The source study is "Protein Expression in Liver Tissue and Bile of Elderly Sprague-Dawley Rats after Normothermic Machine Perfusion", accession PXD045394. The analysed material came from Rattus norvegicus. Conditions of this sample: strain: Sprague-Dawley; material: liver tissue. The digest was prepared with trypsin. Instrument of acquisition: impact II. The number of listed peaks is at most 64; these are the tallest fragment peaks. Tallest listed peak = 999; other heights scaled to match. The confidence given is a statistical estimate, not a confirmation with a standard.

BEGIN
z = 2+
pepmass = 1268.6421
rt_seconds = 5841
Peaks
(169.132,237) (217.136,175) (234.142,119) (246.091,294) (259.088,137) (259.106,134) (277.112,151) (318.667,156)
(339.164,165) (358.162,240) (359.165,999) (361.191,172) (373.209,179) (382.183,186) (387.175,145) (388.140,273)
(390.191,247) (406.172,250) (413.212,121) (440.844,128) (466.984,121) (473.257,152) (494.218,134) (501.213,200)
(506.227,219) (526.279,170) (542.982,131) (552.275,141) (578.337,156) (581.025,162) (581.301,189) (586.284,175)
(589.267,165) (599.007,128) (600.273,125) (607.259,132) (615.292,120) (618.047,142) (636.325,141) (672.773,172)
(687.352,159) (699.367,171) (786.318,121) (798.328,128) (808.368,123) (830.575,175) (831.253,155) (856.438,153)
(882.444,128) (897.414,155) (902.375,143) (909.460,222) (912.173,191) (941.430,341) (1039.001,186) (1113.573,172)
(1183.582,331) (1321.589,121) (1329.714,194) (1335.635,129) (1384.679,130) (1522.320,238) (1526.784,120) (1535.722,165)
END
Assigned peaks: 217.136 [a2] | 552.275 [b5-NH3] | 586.284 [y5] | 699.367 [y6] | 1183.582 [y11]
Candidate: LMNLPDINTLEVAGDIQLTHVET
Certainty: 60%
Not ruled out: none in contention
Neutral mass: 2535.270 Da